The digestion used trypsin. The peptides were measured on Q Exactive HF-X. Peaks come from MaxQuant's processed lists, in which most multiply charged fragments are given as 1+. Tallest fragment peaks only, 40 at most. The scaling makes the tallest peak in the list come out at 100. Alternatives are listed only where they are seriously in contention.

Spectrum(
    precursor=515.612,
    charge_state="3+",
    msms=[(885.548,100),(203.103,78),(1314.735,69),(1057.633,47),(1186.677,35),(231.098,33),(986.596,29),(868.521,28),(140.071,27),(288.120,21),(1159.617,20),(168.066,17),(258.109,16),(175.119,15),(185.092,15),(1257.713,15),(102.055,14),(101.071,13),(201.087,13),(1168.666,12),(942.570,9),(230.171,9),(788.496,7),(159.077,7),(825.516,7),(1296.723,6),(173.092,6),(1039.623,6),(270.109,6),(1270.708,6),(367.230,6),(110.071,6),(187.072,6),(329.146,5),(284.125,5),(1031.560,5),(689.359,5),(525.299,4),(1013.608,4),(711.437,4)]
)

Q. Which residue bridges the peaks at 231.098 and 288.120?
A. The separation is 57.022, consistent with glycine (G) at residue mass 57.021.

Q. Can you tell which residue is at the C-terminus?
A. It is arginine (R).

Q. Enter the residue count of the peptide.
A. 13 residues.

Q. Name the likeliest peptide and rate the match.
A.
1. TEGAEATPGAQK(+229.16)R (firm, 99%)

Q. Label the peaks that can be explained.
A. {"Imm-Q": 101.071, "Imm-E": 102.055, "int EG-CO": 159.077, "int AT": 173.092, "y(1)+": 175.119, "int EG": 187.072, "int AE": 201.087, "a(2)+": 203.103, "cleaved tag": 230.171, "b(2)+": 231.098, "int EGA": 258.109, "b(3)-H2O+": 270.109, "b(3)+": 288.120, "int GAEA": 329.146, "int PGAQK(+229.16)": 711.437, "y(5)+": 788.496, "y(6)-NH3+": 868.521, "y(6)+": 885.548, "y(7)+": 986.596, "y(8)-H2O+": 1039.623, "y(8)+": 1057.633, "y(9)-H2O+": 1168.666, "y(9)+": 1186.677, "y(10)+": 1257.713, "y(11)-H2O+": 1296.723, "y(11)+": 1314.735}

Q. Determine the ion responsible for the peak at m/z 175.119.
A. m/z 175.119 is y(1)+: the last residue (R), charge 1+.

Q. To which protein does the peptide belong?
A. Gamma-interferon-inducible protein 16 (IFI16, Q16666), residues 117 to 129.

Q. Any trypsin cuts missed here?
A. 1 found, after K12.